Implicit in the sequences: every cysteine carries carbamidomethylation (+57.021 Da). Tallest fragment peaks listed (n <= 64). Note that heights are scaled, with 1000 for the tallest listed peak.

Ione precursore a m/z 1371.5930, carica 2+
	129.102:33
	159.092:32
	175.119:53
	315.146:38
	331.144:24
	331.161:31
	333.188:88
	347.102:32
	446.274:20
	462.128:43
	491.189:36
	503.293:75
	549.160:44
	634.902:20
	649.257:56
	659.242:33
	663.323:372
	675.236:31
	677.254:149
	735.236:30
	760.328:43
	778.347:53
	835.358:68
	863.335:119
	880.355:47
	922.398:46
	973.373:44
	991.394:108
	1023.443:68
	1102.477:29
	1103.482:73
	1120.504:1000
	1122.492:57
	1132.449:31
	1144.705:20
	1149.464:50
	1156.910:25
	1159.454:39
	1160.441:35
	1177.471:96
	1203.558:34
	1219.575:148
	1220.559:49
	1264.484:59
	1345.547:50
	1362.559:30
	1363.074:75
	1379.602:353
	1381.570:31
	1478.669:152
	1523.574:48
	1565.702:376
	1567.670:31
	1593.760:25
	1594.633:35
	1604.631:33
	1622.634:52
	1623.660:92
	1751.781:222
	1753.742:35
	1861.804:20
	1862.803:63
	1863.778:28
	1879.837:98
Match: KSDCGEWQWSVCVPTSGDCGLGTR [high, 99%]
Modifications: only the fixed ones
Molecular formula: C113H172N34O40S3
Calculated mass: 2741.1632 Da
Precursor mass error: +3.0 ppm
Cleavages seen: 18 of 23
Observed mass: 2741.171 Da
Fragment matches: 175.119: y1, 333.188: y3, 446.274: y4, 503.293: y5, 663.323: y6, 778.347: y7, 922.398: y9, 1023.443: y10, 1120.504: y11, 1219.575: y12, 1379.602: y13, 1478.669: y14, 1565.702: y15, 1751.781: y16, 1879.837: y17, 331.161: b3, 491.189: b4, 677.254: b6, 863.335: b7, 991.394: b8, 1177.471: b9, 1103.482: y11-NH3, 1862.803: y17-NH3, 659.242: b6-H2O, 973.373: b8-H2O, 1159.454: b9-H2O, 1160.441: b9-NH3, 1345.547: b11-H2O, 649.257: a6, 1363.074: prec-NH3++, 315.146: internal-WQ, 331.144: internal-CGL, 347.102: internal-CGE, 462.128: internal-DCGE, 159.092: imm W

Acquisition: Biological source: Homo sapiens. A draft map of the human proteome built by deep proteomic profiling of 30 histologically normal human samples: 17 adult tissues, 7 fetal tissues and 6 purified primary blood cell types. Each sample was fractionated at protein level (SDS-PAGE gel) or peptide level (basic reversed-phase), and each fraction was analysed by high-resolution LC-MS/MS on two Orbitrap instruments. The sample: clinical group: histologically normal; time: adult; material: spinal cord; extract: basic reversed-phase peptide fractionation; method: basic reversed-phase fractionation, LTQ Orbitrap Elite; fraction: 15. The protein sample was treated with trypsin for digestion. Method used for fragmentation: HCD.